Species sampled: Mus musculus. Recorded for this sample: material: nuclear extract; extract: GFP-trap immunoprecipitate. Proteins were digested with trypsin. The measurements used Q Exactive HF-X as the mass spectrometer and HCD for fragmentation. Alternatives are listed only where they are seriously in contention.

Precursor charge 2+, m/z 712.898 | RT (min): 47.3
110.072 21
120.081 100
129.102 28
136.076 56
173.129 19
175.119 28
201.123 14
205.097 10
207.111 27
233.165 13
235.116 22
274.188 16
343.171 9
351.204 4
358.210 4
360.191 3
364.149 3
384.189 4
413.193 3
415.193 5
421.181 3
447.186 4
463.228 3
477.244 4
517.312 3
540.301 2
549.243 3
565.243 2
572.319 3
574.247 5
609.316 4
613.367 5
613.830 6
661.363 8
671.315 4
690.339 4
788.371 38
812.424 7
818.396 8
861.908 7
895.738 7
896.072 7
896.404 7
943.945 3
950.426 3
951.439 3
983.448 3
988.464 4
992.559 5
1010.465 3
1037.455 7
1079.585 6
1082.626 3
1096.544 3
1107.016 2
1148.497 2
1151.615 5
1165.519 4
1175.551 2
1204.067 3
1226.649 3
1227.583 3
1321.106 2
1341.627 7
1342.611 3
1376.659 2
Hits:
#1 RADVGLAEPLEVR - 90%
Protein match: Fanconi-associated nuclease 1 (Fan1, Q69ZT1) | Organism: Mus musculus | Precursor neutral mass: 1423.781 Da
Peak labels: 175.12 (y1), 274.19 (y2), 343.17 (b3), 613.37 (y5), 812.42 (b8), 1082.63 (y10), 1151.62 (b11)
Likely also present: YAETVPHNMTEKEFWTR [z=3] - 364.15 (b3), 609.32 (y4), 1096.54 (y8), 1227.58 (y9), 1341.63 (y10)